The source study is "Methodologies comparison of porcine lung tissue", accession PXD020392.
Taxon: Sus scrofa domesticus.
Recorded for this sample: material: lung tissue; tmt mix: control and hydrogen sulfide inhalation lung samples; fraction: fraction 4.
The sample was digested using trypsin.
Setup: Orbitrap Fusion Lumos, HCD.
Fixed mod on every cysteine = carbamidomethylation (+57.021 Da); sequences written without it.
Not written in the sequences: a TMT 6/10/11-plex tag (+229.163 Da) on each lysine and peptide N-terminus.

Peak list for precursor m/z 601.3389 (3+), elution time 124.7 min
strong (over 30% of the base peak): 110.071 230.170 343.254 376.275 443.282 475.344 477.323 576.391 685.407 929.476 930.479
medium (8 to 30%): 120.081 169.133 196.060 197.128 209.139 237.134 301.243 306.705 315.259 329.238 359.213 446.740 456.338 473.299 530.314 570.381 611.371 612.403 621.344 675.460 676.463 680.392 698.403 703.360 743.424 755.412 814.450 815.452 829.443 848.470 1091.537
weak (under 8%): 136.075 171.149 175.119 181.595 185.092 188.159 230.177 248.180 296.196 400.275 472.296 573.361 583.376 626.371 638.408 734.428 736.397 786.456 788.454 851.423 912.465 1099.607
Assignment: VNPASMFDVHVK, probability 99%
Theoretical neutral mass: 1800.9962 Da; Share of listed intensity explained: 38%; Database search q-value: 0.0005; Residues whose order the peaks leave open: P3-A4, F7-D8
Fragment annotation:
H immonium 110.071
F immonium 120.081
whole tag 230.170
a1 301.243
y3++ 306.705
b1 329.238
y1 376.275
b2 443.282
y2 475.344
a4 583.376
b4 611.371
y3 612.403
b5-H2O 680.392
b5 698.403
b6 829.443
b8 1091.537
Likely co-fragmented peptide: LLNDEDPVVVTK (3+), giving b2 456.338, y2 477.323, b3 570.381, y3 576.391, y4 675.460, b4 685.407, b5 814.450, b6 929.476